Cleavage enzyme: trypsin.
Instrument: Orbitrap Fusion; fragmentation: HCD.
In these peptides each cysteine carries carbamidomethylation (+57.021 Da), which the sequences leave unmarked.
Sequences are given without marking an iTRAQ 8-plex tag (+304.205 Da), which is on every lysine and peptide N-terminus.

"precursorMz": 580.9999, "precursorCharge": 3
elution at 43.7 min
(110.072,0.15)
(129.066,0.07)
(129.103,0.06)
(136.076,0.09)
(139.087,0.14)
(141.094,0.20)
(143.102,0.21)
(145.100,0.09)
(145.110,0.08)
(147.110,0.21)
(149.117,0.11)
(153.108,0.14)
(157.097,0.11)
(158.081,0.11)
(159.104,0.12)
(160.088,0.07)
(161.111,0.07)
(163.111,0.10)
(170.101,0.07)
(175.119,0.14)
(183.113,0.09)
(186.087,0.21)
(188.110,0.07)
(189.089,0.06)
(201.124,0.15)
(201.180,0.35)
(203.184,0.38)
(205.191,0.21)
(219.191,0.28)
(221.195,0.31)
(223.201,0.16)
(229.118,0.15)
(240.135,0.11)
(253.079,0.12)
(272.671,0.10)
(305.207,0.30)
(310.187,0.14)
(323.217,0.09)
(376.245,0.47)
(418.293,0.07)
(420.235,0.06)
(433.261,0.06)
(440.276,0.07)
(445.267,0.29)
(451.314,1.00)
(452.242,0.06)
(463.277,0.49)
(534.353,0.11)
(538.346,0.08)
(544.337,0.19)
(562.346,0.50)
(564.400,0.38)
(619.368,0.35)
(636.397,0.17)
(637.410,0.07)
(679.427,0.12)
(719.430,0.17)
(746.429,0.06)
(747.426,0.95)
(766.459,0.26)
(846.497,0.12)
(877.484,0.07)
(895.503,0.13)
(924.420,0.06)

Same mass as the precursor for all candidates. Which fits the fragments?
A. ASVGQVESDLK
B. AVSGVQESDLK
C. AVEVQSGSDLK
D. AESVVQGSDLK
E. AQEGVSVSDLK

Pick A, ASVGQVESDLK. Totals of matched b and y ions: 11 for A, 9 for B, 5 for C, 5 for D and 6 for E.

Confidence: 0.99
Annotation:
129.103 int VG-CO
157.097 int VG
186.087 int GQ
201.124 int VE-CO
229.118 int VE
376.245 b1
445.267 b2-H2O
451.314 y1
463.277 b2
534.353 a3
544.337 b3-H2O
562.346 b3
564.400 y2
619.368 b4
679.427 y3
719.430 a5
747.426 b5
766.459 y4
846.497 b6
877.484 y5-H2O
895.503 y5